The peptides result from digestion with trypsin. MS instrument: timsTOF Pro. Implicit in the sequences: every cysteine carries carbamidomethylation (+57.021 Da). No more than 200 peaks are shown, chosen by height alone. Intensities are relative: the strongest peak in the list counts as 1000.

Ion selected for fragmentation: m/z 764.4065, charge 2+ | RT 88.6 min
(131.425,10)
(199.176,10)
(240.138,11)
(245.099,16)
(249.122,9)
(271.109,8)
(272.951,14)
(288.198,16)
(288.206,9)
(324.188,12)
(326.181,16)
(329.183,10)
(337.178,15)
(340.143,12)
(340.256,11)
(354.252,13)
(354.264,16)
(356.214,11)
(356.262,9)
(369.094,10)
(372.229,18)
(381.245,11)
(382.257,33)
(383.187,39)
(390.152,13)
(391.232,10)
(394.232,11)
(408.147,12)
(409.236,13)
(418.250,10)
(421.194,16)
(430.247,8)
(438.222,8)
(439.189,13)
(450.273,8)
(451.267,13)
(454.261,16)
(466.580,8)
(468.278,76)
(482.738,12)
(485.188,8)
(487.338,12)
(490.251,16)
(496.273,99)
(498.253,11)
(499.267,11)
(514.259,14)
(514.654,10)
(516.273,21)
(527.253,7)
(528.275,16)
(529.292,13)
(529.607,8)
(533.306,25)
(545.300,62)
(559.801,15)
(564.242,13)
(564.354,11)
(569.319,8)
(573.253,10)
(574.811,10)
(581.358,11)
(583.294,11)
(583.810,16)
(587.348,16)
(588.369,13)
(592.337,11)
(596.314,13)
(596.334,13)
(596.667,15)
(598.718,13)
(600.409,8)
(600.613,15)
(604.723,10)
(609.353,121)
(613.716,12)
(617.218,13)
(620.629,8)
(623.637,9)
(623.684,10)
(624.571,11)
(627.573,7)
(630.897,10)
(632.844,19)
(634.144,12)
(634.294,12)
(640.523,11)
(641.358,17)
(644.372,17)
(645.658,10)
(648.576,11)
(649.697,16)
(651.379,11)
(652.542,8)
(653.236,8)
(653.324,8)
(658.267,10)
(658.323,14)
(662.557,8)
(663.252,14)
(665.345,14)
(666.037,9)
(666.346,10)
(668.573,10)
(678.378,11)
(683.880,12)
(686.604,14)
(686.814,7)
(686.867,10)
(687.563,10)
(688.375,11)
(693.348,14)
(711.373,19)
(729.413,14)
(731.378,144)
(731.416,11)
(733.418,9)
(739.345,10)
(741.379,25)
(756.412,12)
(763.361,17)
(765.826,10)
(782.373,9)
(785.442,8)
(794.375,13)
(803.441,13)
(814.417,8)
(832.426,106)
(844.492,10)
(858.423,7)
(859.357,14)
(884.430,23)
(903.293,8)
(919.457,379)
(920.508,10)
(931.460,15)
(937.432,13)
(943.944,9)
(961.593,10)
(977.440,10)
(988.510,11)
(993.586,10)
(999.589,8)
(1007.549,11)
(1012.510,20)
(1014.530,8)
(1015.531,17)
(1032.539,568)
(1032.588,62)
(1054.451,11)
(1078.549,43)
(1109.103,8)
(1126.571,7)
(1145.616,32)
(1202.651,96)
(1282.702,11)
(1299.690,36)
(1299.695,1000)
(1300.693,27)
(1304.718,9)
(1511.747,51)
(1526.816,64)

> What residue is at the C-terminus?
Arginine, written R.

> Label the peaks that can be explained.
288.198 is y2, 545.300 is y4, 731.378 is y5, 832.426 is y6, 919.457 is y7, 1032.539 is y8, 1145.616 is y9, 1202.651 is y10, 1299.695 is y11, 383.187 is b4, 496.273 is b5, 609.353 is b6, 528.275 is y4-NH3, 814.417 is y6-H2O, 1014.530 is y8-H2O, 678.378 is b7-H2O, 468.278 is a5, 581.358 is a6, 381.245 is int(LPGI), 1300.693 is y11 13C

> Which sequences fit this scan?
DLPGIISTWQELR (prob. 99%)

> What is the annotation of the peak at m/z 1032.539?
The ion y8 accounts for m/z 1032.539: the last 8 residues (ISTWQELR), charge 1+.

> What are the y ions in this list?
y2, y4, y5, y6, y7, y8, y9, y10 and y11.

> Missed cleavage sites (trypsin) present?
Missed sites: 0.